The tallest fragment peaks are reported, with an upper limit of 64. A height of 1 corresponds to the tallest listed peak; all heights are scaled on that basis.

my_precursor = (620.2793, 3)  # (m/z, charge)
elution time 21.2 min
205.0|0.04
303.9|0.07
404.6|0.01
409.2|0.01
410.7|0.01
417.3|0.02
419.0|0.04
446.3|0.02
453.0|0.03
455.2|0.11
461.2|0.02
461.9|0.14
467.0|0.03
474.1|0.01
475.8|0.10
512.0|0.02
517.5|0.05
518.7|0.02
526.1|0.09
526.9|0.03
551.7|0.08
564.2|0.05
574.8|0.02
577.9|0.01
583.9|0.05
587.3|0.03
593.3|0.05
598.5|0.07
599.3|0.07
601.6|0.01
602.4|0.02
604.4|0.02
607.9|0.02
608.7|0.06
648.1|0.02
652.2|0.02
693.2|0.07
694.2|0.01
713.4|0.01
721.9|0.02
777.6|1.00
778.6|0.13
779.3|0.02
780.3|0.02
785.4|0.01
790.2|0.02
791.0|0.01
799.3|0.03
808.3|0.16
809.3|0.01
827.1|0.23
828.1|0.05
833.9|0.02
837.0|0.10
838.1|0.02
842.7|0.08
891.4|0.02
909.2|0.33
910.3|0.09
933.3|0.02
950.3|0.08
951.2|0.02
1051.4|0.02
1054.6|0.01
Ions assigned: 303.9: y2; 564.2: y4; 693.2: y5; 808.3: y6; 909.2: y7; 455.2: y7²⁺; 604.4: y10²⁺; 799.3: y13²⁺; 652.2: b5; 780.3: b6; 419.0: b7²⁺; 950.3: b8; 475.8: b8²⁺; 1051.4: b9; 526.1: b9²⁺; 583.9: b10²⁺; 842.7: b14²⁺; 694.2: y5 iso1; 809.3: y6 iso1; 910.3: y7 iso1; 951.2: b8 iso1
Likeliest peptide: M(+15.99)NFKDQGITDEM(+15.99)LER
Estimated confidence: 99%
Precursor error: -4.1 ppm; Intensity explained: 36%; Cleavages seen: 10 of 14; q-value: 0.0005; From protein: Aldehyde-alcohol dehydrogenase (C8U37_1337, A0A2T5I843); Organism: Trichococcus patagoniensis; Precursor neutral mass: 1857.816 Da; Residues the ladder does not order: M1-N2, F3-D5, M12-L13

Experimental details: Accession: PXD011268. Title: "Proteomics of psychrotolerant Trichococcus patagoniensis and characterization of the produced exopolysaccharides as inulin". Sample origin: Trichococcus patagoniensis. Sample details: strain: DSM 18806T; material: cells; treatment: growth at 30 °C; extract: French press lysate, in-gel tryptic digest; fraction: gel slice d. Protein cleavage by trypsin. Instrument used: LTQ Orbitrap. Fragmentation used: CID. Expect fragment mass errors of up to 0.5 m/z.